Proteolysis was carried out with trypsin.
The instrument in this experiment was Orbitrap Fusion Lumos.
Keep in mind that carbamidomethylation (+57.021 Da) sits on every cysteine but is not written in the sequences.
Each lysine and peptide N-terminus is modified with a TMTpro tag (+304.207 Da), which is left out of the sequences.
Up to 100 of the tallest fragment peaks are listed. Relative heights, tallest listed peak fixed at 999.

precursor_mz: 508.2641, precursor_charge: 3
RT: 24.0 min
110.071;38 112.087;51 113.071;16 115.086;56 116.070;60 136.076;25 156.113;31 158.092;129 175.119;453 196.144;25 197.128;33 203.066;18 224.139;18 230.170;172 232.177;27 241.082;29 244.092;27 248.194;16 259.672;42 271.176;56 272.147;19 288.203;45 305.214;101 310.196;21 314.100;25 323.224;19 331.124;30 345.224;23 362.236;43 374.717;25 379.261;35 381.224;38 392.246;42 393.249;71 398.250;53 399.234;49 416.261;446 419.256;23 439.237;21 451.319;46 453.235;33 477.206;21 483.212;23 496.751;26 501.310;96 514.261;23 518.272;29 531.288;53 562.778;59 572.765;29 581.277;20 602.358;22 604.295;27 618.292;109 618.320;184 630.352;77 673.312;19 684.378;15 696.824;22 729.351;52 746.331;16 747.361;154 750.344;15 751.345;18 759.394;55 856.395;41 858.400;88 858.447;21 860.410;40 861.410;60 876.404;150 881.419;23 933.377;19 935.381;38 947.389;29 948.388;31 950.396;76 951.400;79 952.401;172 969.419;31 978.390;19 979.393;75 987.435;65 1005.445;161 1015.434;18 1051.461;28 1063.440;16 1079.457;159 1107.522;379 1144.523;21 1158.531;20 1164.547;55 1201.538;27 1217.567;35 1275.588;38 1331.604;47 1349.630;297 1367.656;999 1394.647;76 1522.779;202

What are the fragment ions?
* 175.12 = y1 +R
* 288.20 = y2 +I
* 416.26 = y3 +Q
* 531.29 = y4 +D
* 618.32 = y5 +S
* 747.36 = y6 +E
* 876.40 = y7 +E
* 1005.45 = y8 +E
* 581.28 = y9++ +R
* 362.24 = b1 +G
* 259.67 = b2++ +R
* 453.24 = b5++ +EEE
* 496.75 = b6++ +S
* 1107.52 = b7 +D
* 618.29 = b8++ +Q
* 158.09 = y1-NH3
* 271.18 = y2-NH3
* 398.25 = y3-H2O
* 399.23 = y3-NH3
* 514.26 = y4-NH3
* 729.35 = y6-H2O
* 858.40 = y7-H2O
* 987.44 = y8-H2O
* 1144.52 = y9-NH3
* 572.77 = y9-NH3++
* 501.31 = b2-NH3
* 630.35 = b3-NH3
* 759.39 = b4-NH3
* 1217.57 = b8-H2O
* 1522.78 = p
* 203.07 = int(SD)
* 244.09 = int(DQ)
* 331.12 = int(SDQ)
* 112.09 = imm(R-NH3)
* 305.21 = intact tag

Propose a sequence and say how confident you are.
GREEESDQIR
Confidence: confident
Lower-ranked matches: none

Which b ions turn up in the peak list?
b1, b2, b5, b6, b7 and b8.

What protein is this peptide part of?
Pre-mRNA-splicing factor ATP-dependent RNA helicase PRP16 (Dhx38, Q80X98), residues 990 to 999 (other genes whose proteins hold it: 1).

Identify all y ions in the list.
y1, y2, y3, y4, y5, y6, y7, y8 and y9.